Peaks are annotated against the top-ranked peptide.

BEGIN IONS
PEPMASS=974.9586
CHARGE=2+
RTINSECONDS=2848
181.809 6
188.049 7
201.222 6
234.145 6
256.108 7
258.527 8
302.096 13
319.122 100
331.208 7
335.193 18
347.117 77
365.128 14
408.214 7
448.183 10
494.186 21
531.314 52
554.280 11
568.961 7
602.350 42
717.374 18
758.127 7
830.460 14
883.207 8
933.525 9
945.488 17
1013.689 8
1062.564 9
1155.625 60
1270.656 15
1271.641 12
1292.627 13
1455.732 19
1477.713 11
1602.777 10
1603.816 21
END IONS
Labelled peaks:
234.145,y2
319.122,a2
335.193,y3
347.117,b2
448.183,int FGQD
494.186,b3
531.314,y5
554.280,int PLDLD
602.350,y6
717.374,y7
830.460,y8
945.488,y9
1155.625,y11
1270.656,y12
1455.732,y14
Peptide: C(+57.02)WFGQDPLDLDAPVTSK
Estimated probability: 99%
Chemical formula: C87H129N21O28S; Calculated mass: 1947.9037 Da; Error: -0.5 ppm; Backbone bonds with an ion: 11 of 16; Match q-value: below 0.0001; Protein: Fatty acid synthase subunit beta (CTHT_0037750, G0S867); Position in protein: 1292-1308

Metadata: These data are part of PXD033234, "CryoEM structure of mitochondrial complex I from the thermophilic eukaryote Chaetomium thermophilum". Taxonomy: Thermochaetoides thermophila. Experimental condition: material: purified mitochondrial complex I. Protease for the digest: trypsin. Data were collected with HCD fragmentation on Orbitrap Fusion Lumos.